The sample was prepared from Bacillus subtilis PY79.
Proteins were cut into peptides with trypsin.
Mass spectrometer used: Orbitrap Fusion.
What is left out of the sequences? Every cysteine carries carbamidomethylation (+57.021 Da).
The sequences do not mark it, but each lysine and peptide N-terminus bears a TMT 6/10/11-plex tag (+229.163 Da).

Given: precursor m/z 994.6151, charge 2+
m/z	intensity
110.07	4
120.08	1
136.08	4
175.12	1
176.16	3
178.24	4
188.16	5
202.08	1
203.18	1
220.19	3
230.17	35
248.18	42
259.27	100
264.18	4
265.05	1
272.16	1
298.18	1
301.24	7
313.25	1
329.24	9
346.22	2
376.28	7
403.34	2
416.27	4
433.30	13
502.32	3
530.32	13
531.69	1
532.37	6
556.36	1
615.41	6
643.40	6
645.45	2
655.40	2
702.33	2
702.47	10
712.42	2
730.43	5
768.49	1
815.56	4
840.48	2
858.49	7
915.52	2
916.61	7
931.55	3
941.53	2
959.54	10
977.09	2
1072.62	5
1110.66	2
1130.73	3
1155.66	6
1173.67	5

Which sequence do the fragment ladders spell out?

Precursor m/z = 994.6151, charge = 2+, neutral mass = 1987.216 Da.

y ladder, starting at 19.018 for water plus a proton, read from the C-terminus:
y1 376.28: +357.26 = K(+229.16)
y2 433.30: +57.02 = G
y3 532.37: +99.07 = V
y4 645.45: +113.08 = L/I
y5 702.47: +57.02 = G
y6 815.56: +113.09 = L/I
y7 916.61: +101.05 = T
y9 1130.73: +214.12 = a gap consistent with L/I + T
Last y ion to MH+: 857.49 = an unread stretch

b ions in order from the N-terminus, measured from a proton (1.007):
b1 329.24: +328.23 = V with the terminal +229.16
b2 416.27: +87.03 = S
b3 530.32: +114.05 = N
b4 643.40: +113.08 = L/I
b5 730.43: +87.03 = S
b6 858.49: +128.06 = Q
b7 959.54: +101.05 = T
b8 1072.62: +113.08 = L/I
b9 1173.67: +101.05 = T

Spectrum assigned to VSNLSQTITIGLVGK (calc. 1987.208 Da). These steps cannot tell L from I.

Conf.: almost certain
Peak labels:
230.17 → cleaved tag
272.16 → internal TIG
301.24 → a1
329.24 → b1
376.28 → y1
416.27 → b2
433.30 → y2
502.32 → a3
530.32 → b3
532.37 → y3
615.41 → a4
643.40 → b4
645.45 → y4
702.47 → y5
712.42 → b5-H2O
730.43 → b5
815.56 → y6
840.48 → b6-H2O
858.49 → b6
916.61 → y7
931.55 → a7
941.53 → b7-H2O
959.54 → b7
1072.62 → b8
1130.73 → y9
1155.66 → b9-H2O
1173.67 → b9